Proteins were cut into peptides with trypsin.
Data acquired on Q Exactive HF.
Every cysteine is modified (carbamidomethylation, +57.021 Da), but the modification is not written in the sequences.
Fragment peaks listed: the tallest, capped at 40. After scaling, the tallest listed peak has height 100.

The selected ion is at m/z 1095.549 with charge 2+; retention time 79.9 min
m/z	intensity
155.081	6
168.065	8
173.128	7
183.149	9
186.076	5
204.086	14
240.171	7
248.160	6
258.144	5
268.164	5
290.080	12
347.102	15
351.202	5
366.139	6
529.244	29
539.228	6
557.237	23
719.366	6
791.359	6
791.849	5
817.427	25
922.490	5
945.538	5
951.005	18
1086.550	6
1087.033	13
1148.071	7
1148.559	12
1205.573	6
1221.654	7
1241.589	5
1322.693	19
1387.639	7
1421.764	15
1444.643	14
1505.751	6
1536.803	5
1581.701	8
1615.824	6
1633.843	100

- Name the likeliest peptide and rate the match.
  CEGPIPDVTFELLREGETK
How sure: 90%

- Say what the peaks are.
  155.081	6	internal GP
168.065	8	?
173.128	7	?
183.149	9	?
186.076	5	?
204.086	14	?
240.171	7	?
248.160	6	y2
258.144	5	?
268.164	5	internal GPI
290.080	12	b2
347.102	15	b3
351.202	5	?
366.139	6	?
529.244	29	a5
539.228	6	b5-H2O
557.237	23	b5
719.366	6	y6
791.359	6	?
791.849	5	?
817.427	25	y14++
922.490	5	y16++
945.538	5	y8
951.005	18	y17++
1086.550	6	prec-H2O++
1087.033	13	prec-NH3++
1148.071	7	?
1148.559	12	?
1205.573	6	?
1221.654	7	y10
1241.589	5	?
1322.693	19	y11
1387.639	7	?
1421.764	15	y12
1444.643	14	?
1505.751	6	?
1536.803	5	y13
1581.701	8	?
1615.824	6	y14-H2O
1633.843	100	y14